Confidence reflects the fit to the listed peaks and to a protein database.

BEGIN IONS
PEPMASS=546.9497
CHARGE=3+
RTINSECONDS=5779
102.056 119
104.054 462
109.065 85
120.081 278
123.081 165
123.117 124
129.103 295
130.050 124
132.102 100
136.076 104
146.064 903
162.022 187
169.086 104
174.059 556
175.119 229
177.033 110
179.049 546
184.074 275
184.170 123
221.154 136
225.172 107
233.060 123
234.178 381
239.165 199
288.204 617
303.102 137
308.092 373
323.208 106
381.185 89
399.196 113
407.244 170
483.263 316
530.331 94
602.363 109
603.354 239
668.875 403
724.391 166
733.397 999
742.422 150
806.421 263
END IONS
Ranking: {"(ac)-MEMDKRIYLELR": "99%"}
Mods: acetylation on the N-terminus; Calculated mass: 1637.8269 Da; Precursor mass error: +0.2 ppm; Matched intensity: 49%; Protein match: Acidic leucine-rich nuclear phosphoprotein 32 family member A (Anp32a, O35381); Precursor neutral mass: 1637.827 Da; Order not shown by the fragments: D4-Y8, L9-E10
Assignments: 102.056 is imm. E | 104.054 is imm. M | 136.076 is imm. Y | 146.064 is a1 | 174.059 is b1 | 175.119 is y1 | 288.204 is y2 | 303.102 is b2 | 530.331 is y4 | 603.354 is y9++ | 668.875 is y10++ | 724.391 is y11-H2O++ | 733.397 is y11++

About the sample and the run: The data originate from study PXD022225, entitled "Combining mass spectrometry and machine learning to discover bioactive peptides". Sample from Mus musculus. No protease was used to prepare these peptides. Fragmentation = HCD.